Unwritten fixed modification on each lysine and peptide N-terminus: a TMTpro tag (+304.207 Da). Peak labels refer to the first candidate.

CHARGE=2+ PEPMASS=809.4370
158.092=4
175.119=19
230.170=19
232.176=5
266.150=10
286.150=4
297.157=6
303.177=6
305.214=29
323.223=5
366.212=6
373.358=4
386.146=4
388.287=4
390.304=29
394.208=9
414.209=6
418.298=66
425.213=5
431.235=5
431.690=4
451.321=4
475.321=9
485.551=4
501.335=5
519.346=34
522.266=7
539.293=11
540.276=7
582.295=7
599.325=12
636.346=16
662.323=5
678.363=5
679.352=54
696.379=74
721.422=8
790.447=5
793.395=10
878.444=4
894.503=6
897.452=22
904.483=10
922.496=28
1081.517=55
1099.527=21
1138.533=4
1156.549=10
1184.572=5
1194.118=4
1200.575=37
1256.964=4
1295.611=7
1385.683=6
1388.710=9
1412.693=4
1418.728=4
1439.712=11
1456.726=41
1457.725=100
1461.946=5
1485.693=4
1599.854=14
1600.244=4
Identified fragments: y1-NH3 (158.092), y1 (175.119), internal PPA (266.150), y3-NH3 (286.150), internal PAQ (297.157), y3 (303.177), whole tag (305.214), a1 (390.304), internal PPAQ (394.208), y4-NH3 (414.209), b1 (418.298), internal PAQGA (425.213), y4 (431.235), b2-H2O (501.335), b2 (519.346), internal PPAQGA (522.266), y6-NH3 (582.295), y6 (599.325), y7-NH3 (679.352), y7 (696.379), b3 (721.422), b4-H2O (790.447), y8-NH3 (793.395), a5 (894.503), y9 (897.452), b5-H2O (904.483), b5 (922.496), y10-H2O (1081.517), y10 (1099.527), y11 (1200.575)
Proposed peptide: ITW(+15.99)SNPPAQGAR
Confidence: 0.90
Monoisotopic mass: 1616.8595 Da; Mass error: -0.1 ppm; Explained intensity: 63%; Backbone bonds with an ion: 8 of 11; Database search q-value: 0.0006; Precursor neutral mass: 1616.859 Da; Residues the ladder does not order: S4-N5, P7-A8, G10-A11

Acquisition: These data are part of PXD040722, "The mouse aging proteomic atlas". Taxonomy: Mus musculus. Sample details: strain: C57BL/6J; genotype: wild type; mixed in run: ages 6, 15, 24 and 30 months. Enzyme used for proteolysis: trypsin. The instrument in this experiment was Orbitrap Fusion Lumos.